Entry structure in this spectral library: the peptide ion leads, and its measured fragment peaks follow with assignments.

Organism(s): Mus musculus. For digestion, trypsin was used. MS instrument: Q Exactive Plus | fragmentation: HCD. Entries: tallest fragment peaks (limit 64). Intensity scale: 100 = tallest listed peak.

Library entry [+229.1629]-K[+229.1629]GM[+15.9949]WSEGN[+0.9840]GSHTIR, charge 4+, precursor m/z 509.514
{101.115, 22}; {102.055, 10} "E immonium"; {110.071, 82} "H immonium"; {120.080, 11};
{136.075, 8}; {158.092, 10} "y1-NH3"; {159.091, 20} "W immonium"; {173.148, 7};
{175.118, 53} "y1"; {176.159, 9}; {187.143, 8}; {188.159, 8};
{225.097, 8}; {230.169, 100} "cleaved tag"; {248.179, 27}; {254.652, 28} "y4-H2O++";
{263.657, 33} "y4++"; {280.219, 10}; {288.202, 14} "y2"; {307.172, 9} "y5++";
{322.727, 8} "b2++"; {326.678, 8} "y6-H2O++"; {335.683, 25} "y6++"; {344.211, 10};
{350.247, 12}; {364.245, 15}; {376.273, 28}; {389.248, 51} "y3";
{393.196, 14} "y7++"; {396.243, 15} "b3++"; {421.707, 8} "y8++"; {427.266, 9};
{430.279, 28}; {443.287, 19}; {452.269, 10}; {456.526, 12};
{457.284, 16}; {473.307, 14}; {475.285, 9}; {476.308, 22};
{477.310, 28}; {486.801, 9}; {489.011, 11}; {489.358, 8};
{491.796, 8}; {493.514, 27} "precursor-CH4SO++++"; {493.764, 16} "precursor-CH4SO++++ iso1"; {495.818, 10};
{500.801, 14}; {507.274, 10}; {526.307, 18} "y4"; {551.324, 12};
{565.320, 17}; {593.832, 18}; {613.335, 9} "y5"; {636.389, 11};
{651.344, 31}; {670.359, 21} "y6"; {679.856, 8}; {723.871, 7};
{785.385, 13} "y7"; {842.407, 15} "y8"; {860.542, 21}; {863.545, 17}
Match probability: 95%

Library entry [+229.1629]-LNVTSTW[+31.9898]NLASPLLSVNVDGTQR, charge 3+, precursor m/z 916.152
{146.059, 7}; {157.096, 6} "internal-SP-CO"; {159.076, 5} "internal-AS"; {174.054, 39};
{175.118, 20} "y1"; {183.148, 42} "internal-PL-CO"; {185.091, 8} "internal-SP"; {200.138, 5} "internal-NL-CO";
{202.049, 15}; {211.143, 39} "internal-PL"; {214.117, 6} "internal-NV"; {228.133, 5} "internal-NL";
{230.169, 11} "cleaved tag"; {269.122, 5}; {270.086, 6}; {280.164, 6} "internal-SPL-H2O";
{286.149, 7} "y2-NH3"; {288.096, 6}; {298.081, 5}; {298.175, 13} "internal-SPL";
{303.176, 5} "y2"; {315.258, 6} "a1"; {320.123, 5} "internal-TW[+31.9898]"; {324.226, 8} "internal-PLL";
{329.209, 7}; {333.118, 11} "internal-W[+31.9898]N"; {343.253, 15} "b1"; {393.248, 8};
{405.237, 6}; {411.258, 7} "internal-SPLL"; {434.166, 7} "internal-TW[+31.9898]N"; {443.234, 5} "y4-H2O";
{444.218, 5} "y4-NH3"; {457.295, 24} "b2"; {461.245, 100} "y4"; {528.368, 14} "a3";
{556.363, 40} "b3"; {576.271, 16} "y5"; {636.841, 5}; {639.400, 5} "b4-H2O";
{645.845, 30}; {657.410, 50} "b4"; {675.339, 8} "y6"; {726.431, 11} "b5-H2O";
{744.441, 24} "b5"; {789.381, 28} "y7"; {827.478, 11} "b6-H2O"; {844.502, 9};
{845.490, 20} "b6"; {862.515, 19}; {888.449, 14} "y8"; {975.480, 46} "y9";
{1063.557, 18} "b7"; {1088.563, 21} "y10"; {1177.599, 34} "b8"; {1201.647, 6} "y11";
{1290.683, 10} "b9"; {1298.701, 34} "y12"; {1361.719, 10} "b10"; {1385.733, 14} "y13";
{1448.749, 7} "b11"; {1449.756, 7} "b11 iso1"; {1456.772, 6} "y14"; {1457.767, 7} "y14 iso1"
Match probability: 90%